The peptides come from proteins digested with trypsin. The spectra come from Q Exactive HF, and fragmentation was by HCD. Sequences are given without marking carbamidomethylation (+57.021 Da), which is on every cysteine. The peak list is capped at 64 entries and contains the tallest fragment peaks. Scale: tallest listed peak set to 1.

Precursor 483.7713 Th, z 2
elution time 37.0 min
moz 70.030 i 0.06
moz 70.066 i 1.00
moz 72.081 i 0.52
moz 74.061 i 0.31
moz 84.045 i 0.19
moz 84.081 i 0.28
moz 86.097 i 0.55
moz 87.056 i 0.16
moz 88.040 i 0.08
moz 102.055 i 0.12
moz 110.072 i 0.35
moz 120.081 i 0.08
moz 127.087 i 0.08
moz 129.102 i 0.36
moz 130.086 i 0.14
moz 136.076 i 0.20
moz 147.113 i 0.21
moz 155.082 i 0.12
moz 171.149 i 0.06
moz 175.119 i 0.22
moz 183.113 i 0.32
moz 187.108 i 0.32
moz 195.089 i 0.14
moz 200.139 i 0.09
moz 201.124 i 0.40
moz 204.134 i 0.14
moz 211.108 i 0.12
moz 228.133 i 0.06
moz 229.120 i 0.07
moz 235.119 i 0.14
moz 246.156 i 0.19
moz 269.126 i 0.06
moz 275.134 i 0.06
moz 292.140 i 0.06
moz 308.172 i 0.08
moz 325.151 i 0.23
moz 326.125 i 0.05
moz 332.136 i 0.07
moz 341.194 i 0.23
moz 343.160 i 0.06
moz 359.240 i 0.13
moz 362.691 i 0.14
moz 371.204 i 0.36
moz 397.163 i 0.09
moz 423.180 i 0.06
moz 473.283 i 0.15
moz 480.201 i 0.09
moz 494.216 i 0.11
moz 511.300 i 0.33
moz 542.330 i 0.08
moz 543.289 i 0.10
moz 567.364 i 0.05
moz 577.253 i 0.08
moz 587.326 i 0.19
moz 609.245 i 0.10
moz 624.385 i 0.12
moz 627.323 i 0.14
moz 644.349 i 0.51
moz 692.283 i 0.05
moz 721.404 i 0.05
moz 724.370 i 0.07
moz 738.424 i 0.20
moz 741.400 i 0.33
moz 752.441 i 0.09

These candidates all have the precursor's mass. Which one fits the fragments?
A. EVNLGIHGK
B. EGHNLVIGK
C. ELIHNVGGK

The answer is A.

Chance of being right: 99%
Peak annotations: 72.081 immonium V | 84.045 immonium E-H2O | 84.081 immonium K-NH3 | 86.097 immonium L/I | 87.056 immonium N | 102.055 a(1) | 110.072 immonium H | 129.102 y(1)-H2O | 130.086 y(1)-NH3 | 147.113 y(1) | 187.108 y(2)-NH3 | 201.124 a(2) | 204.134 y(2) | 211.108 b(2)-H2O | 229.120 b(2) | 308.172 int(GIH) | 325.151 b(3)-H2O | 341.194 y(3) | 343.160 b(3) | 511.300 y(5) | 624.385 y(6) | 721.404 y(7)-NH3 | 738.424 y(7)